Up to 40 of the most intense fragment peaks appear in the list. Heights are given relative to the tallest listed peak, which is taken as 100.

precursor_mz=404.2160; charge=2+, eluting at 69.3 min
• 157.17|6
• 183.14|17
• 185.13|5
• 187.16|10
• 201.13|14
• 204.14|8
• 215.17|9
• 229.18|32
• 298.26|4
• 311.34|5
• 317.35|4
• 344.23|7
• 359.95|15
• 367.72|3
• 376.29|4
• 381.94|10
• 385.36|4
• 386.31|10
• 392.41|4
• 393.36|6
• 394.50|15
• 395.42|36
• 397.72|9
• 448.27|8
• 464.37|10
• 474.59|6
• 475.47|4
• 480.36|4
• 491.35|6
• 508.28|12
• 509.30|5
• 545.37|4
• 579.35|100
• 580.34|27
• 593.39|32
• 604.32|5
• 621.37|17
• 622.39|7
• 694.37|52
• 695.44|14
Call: LDDFLGK (0.99)
Modifications: none | Monoisotopic mass: 806.4174 Da | Precursor error: +0.0 ppm | Precursor neutral mass: 806.417 Da | Stretches of unproven order: G6-K7
Peak identities:
• 157.17|6 [none]
• 183.14|17 [none]
• 185.13|5 [none]
• 187.16|10 [y2-17]
• 201.13|14 [a2]
• 204.14|8 [y2]
• 215.17|9 [none]
• 229.18|32 [b2]
• 298.26|4 [none]
• 311.34|5 [none]
• 317.35|4 [y3]
• 344.23|7 [b3]
• 359.95|15 [none]
• 367.72|3 [none]
• 376.29|4 [none]
• 381.94|10 [none]
• 385.36|4 [none]
• 386.31|10 [none]
• 392.41|4 [none]
• 393.36|6 [none]
• 394.50|15 [none]
• 395.42|36 [precursor-18(2+)]
• 397.72|9 [none]
• 448.27|8 [none]
• 464.37|10 [y4]
• 474.59|6 [none]
• 475.47|4 [none]
• 480.36|4 [none]
• 491.35|6 [b4]
• 508.28|12 [none]
• 509.30|5 [none]
• 545.37|4 [none]
• 579.35|100 [y5]
• 580.34|27 [y5 13C]
• 593.39|32 [none]
• 604.32|5 [b5]
• 621.37|17 [none]
• 622.39|7 [none]
• 694.37|52 [y6]
• 695.44|14 [y6 13C]

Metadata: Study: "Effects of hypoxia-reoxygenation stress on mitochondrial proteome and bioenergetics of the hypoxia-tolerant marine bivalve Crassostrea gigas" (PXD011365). The sample analysed here came from Magallana gigas. Experimental condition: material: gill mitochondria; extract: phosphoprotein-enriched mitochondrial proteins. The digestion used trypsin. Spectra were acquired by CID fragmentation. Low-resolution MS/MS; allow 0.5 m/z on fragment masses.